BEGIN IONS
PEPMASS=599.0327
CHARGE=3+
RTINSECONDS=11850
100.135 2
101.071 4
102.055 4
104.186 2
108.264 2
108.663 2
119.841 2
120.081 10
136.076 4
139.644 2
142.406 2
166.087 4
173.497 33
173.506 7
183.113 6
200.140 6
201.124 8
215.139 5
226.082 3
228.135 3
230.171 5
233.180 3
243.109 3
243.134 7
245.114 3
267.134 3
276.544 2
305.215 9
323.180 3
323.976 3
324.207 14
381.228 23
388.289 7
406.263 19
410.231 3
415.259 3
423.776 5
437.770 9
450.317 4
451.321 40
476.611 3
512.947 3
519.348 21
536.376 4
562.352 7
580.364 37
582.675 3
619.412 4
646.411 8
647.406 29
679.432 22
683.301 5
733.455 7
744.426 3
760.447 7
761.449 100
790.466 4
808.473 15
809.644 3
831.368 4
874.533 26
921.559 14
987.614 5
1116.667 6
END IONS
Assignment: [+304.2071]-TLQNILEVEK[+304.2071] [0.99]
Formula: C68[13C]14H141N15[15N]4O24 | Theoretical neutral mass: 1794.0748 Da | Mass error: +0.8 ppm | Matched intensity: 65% | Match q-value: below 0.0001 | From protein: Glycolipid transfer protein (Gltp, Q9JL62) | Precursor neutral mass: 1794.076 Da | Residues whose order the peaks leave open: none
Peak assignments:
101.071 → imm Q
102.055 → imm E
200.140 → int(NI-CO)
215.139 → int(LE-CO)
228.135 → int(NI)
243.109 → int(QN)
243.134 → int(LE)
305.215 → intact tag
406.263 → b1
451.321 → y1
519.348 → b2
562.352 → y2-H2O
580.364 → y2
619.412 → a3
647.406 → b3
679.432 → y3
733.455 → a4
744.426 → b4-NH3
761.449 → b4
790.466 → y4-H2O
808.473 → y4
874.533 → b5
921.559 → y5
987.614 → b6
1116.667 → b7

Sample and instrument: Species of origin: Mus musculus. Digestion of the proteins employed trypsin. Data were collected with HCD fragmentation on Orbitrap Fusion.